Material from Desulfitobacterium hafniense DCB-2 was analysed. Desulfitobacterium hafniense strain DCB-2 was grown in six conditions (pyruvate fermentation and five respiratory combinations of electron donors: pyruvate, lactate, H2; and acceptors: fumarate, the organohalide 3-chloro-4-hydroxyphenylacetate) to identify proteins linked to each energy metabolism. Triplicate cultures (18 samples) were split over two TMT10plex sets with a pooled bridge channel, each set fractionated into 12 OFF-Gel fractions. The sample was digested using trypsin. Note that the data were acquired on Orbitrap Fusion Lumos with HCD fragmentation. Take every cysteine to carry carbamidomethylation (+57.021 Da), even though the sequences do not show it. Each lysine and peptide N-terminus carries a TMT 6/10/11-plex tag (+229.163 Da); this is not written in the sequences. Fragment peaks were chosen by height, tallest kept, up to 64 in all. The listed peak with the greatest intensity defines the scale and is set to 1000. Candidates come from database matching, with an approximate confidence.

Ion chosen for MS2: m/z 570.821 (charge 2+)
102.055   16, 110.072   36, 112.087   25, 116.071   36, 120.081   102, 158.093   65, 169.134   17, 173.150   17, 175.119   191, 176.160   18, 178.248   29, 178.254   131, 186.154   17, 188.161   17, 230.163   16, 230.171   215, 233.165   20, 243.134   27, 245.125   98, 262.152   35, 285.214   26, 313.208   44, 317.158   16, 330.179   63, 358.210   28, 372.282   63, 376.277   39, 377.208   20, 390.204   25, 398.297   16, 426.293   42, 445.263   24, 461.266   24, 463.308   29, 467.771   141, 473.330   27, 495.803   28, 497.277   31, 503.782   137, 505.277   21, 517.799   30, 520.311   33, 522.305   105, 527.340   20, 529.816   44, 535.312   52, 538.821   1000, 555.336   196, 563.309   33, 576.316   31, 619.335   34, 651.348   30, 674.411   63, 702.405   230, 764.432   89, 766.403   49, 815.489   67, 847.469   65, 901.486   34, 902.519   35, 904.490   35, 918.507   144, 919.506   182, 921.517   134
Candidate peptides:
  M(ox)LEFISR, 0.99
Calculated monoisotopic mass: 1139.6212 Da; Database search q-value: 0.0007; Protein match: Cell division topological specificity factor (minE, B8FUT0)
Fragment ions: {"prec-CH4SO²⁺": 538.821, "b4-CH4SO": 702.405, "whole tag": 230.171, "b3-CH4SO": 555.336, "y1": 175.119, "y4": 522.305, "F immonium": 120.081, "y2-NH3": 245.125, "y6": 764.432, "b5-CH4SO": 815.489, "y1-NH3": 158.093, "b4": 766.403, "b2-CH4SO": 426.293, "b6-CH4SO": 902.519, "y2": 262.152, "b3": 619.335, "y5": 651.348, "y3-NH3": 358.210, "R-NH3 immonium": 112.087, "y4-NH3": 505.277, "b1": 377.208, "E immonium": 102.055}